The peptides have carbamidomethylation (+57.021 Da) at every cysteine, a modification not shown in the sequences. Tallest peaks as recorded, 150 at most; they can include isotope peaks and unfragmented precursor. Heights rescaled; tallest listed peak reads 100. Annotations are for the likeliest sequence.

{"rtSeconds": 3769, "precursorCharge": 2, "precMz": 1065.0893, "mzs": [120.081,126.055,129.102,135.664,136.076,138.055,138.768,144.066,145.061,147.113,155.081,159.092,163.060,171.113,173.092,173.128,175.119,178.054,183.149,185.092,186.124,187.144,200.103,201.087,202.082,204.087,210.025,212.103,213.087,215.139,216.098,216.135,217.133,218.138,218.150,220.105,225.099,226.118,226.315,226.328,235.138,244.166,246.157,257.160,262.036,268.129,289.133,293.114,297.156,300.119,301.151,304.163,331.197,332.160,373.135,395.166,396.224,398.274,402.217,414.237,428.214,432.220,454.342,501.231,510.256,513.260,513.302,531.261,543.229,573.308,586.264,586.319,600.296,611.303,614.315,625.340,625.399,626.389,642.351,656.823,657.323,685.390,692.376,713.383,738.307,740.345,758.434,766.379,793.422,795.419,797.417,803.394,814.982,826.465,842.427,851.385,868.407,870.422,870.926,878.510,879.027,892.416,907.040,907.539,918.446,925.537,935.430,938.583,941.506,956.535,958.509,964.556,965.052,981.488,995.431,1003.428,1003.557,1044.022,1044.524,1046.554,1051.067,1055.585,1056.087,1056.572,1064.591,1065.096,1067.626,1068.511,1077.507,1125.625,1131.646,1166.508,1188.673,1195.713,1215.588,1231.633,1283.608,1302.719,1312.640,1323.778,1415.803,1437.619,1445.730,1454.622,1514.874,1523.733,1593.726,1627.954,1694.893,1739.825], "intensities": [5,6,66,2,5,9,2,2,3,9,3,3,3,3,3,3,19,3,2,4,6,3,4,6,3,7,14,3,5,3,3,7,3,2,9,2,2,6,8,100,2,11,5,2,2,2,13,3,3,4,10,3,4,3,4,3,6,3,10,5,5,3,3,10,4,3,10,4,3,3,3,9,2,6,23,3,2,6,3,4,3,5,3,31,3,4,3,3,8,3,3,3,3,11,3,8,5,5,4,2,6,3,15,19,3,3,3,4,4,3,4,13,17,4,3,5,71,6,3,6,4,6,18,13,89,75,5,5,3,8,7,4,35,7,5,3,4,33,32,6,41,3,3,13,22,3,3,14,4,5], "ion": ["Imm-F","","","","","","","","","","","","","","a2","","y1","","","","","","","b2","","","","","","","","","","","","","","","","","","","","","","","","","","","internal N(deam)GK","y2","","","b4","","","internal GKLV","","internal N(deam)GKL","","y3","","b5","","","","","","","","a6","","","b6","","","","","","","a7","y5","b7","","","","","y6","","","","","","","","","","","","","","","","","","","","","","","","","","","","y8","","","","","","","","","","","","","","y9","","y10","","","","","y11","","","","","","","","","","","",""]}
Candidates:
#1 AEN(deam)GKLVNNGKPITIFQER (prob. 0.45)
#2 another sequence or form (prob. 0.55)
Observed mass: 2128.164 Da

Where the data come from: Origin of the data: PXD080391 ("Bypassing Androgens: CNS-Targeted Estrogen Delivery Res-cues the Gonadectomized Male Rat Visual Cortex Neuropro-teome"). The sample was obtained from Rattus norvegicus. The study asks how androgen deprivation by orchiectomy changes the visual cortex proteome of male Brown Norway rats. It also tests whether brain-targeted estradiol delivery from DHED prodrug eye drops reverses these changes. The discovery comparison is intact (naive) versus orchiectomized rats, n=5 each; a second set compares orchiectomized rats given DHED or vehicle eye drops for 21 days. The sample: strain: Brown Norway; material: visual cortex; treatment: orchiectomy. The peptides come from proteins digested with trypsin. Source instrument: Orbitrap Exploris 480.